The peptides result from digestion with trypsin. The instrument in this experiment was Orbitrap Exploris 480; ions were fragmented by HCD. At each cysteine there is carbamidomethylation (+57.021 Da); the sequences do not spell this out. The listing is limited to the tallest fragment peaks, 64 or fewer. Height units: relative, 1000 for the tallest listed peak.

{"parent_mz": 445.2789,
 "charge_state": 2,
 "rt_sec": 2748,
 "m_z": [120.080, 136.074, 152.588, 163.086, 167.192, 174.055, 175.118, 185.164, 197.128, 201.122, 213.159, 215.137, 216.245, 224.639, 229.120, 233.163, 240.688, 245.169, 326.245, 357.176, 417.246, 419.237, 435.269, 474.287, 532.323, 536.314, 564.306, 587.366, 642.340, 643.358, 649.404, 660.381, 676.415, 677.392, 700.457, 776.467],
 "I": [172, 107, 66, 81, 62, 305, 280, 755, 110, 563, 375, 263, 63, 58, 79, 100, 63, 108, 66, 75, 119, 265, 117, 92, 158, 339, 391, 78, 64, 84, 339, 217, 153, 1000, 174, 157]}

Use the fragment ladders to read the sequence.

A precursor at m/z 445.2789 with charge 2+ means a neutral mass of 888.543 Da.

y series (read from the C-terminus; start 19.018, water plus a proton):
y1 175.118: +156.100 = R
y3 417.246: +242.128 = possibly E + L/I, or K + N
y4 564.306: +147.060 = F
y5 677.392: +113.086 = L/I
y6 776.467: +99.075 = V
Intact peptide (MH+) less the final y ion: 113.08 = L/I

b ladder, read from the N-terminal end, beginning with a proton (1.007):
b2 213.159: +212.152 = possibly L/I + V
b3 326.245: +113.086 = L/I

Sequence with mass gaps: LVLF<gap 242.128>R. I and L are not distinguished.

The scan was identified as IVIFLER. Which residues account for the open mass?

The gap of 242.128 is LE, calculated 242.127.
The whole peptide comes to 888.543 Da, against 888.543 measured.

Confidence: confident
Fragment matches: Imm-F (120.080), y_1 (175.118), a_2 (185.164), b_2 (213.159), b_3 (326.245), y_3 (417.246), y_4 (564.306), y_5-NH3 (660.381), y_5 (677.392), y_6 (776.467)